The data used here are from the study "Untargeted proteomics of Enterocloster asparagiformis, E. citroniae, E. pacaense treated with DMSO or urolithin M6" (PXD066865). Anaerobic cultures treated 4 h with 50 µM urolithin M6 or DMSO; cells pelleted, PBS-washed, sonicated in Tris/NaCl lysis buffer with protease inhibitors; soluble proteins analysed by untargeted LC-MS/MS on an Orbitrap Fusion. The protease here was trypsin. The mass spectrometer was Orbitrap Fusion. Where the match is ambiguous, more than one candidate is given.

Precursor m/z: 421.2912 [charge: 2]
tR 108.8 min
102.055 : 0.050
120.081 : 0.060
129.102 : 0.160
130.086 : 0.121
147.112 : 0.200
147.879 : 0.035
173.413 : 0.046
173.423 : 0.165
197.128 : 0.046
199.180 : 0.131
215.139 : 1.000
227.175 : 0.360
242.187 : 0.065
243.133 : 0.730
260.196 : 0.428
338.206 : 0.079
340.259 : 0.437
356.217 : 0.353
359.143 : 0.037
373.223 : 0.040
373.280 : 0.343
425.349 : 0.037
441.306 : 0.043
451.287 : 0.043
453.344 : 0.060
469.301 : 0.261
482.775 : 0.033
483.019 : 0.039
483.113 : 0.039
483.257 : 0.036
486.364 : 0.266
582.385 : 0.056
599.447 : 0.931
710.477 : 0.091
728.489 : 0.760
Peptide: IEILLLK
Est. probability: 95%
Calculated monoisotopic mass: 840.5684 Da; Bond coverage: 6 of 6; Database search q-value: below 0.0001; Residues the ladder does not order: none
Peak assignments:
ion	m/z
a2	215.139
y5	599.447
y6	728.489
b2	243.133
internal-ILL	340.259
y2	260.196
internal-IL	227.175
b3	356.217
y3	373.280
y4	486.364
b4	469.301
y1	147.112
y1-H2O	129.102
internal-IL-CO	199.180
y1-NH3	130.086
y6-H2O	710.477
b3-H2O	338.206
y2-H2O	242.187
internal-ILLL	453.344
b5	582.385
immonium E	102.055
b4-H2O	451.287
a4	441.306